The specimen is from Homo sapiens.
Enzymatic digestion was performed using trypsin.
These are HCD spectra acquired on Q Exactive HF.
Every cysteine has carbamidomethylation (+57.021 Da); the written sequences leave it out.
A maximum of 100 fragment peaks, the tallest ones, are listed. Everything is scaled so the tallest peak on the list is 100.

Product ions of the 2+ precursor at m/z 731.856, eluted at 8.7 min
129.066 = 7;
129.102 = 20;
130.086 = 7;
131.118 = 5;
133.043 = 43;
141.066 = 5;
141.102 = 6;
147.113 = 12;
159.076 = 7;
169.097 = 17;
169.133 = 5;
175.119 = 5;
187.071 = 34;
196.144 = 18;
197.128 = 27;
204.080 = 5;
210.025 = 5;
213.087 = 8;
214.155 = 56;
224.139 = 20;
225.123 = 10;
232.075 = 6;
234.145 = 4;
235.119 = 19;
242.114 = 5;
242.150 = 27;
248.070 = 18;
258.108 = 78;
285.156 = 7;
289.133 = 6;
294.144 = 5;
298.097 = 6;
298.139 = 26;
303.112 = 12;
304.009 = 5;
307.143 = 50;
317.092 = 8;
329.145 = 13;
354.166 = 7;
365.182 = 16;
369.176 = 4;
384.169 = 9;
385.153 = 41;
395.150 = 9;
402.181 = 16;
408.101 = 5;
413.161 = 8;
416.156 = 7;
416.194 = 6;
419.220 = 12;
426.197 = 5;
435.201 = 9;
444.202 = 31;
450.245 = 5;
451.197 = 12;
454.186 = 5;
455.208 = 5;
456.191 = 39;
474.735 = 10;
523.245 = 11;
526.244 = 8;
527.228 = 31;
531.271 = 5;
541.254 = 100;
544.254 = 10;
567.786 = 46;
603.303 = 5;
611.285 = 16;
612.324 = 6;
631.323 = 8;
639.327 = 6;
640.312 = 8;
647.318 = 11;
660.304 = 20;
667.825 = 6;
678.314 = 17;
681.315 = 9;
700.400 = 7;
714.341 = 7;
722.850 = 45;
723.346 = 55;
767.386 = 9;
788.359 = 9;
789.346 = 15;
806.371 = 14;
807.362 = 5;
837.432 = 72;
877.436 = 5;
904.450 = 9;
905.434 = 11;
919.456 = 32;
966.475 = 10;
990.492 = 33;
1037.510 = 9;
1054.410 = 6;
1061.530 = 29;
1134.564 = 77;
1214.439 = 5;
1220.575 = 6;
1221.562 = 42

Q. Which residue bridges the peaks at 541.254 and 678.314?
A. A residue mass of 137.059, that of histidine (H), matches the observed gap of 137.060.

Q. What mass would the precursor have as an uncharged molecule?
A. It comes to 1461.697 Da, via (m/z − 1.00728) × 2.

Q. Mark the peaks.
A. 541.254 (y4), 214.155 (a2), 723.346 (precursor-NH3++), 307.143 (y2), 722.850 (precursor-H2O++), 133.043 (immonium C(cam)), 1221.562 (y10), 385.153 (b3-NH3), 456.191 (b4-NH3), 990.492 (y8), 919.456 (y7), 444.202 (y3), 527.228 (b5-NH3), 1061.530 (y9), 242.150 (b2), 224.139 (b2-H2O), 129.102 (y1-H2O), 235.119 (internal HP), 678.314 (y5), 402.181 (b3), 611.285 (y10++), 789.346 (y6-NH3), 806.371 (y6), 303.112 (internal CAA), 147.113 (y1), 905.434 (b8-NH3), 523.245 (y4-H2O), 225.123 (b2-NH3), 544.254 (b5), 384.169 (b3-H2O), 395.150 (internal PHC), 904.450 (b8-H2O), 767.386 (b7-H2O), 640.312 (b6-NH3), 526.244 (b5-H2O), 130.086 (y1-NH3), 298.097 (internal HC), 667.825 (y11++), 232.075 (internal CA), 639.327 (b6-H2O), 416.194 (internal LCAA), 289.133 (y2-H2O), 204.080 (internal CA-CO), 450.245 (internal ALQH), 531.271 (y9++), 455.208 (b4-H2O)

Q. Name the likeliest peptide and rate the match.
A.
1) QLCAALQHPHCK - 99%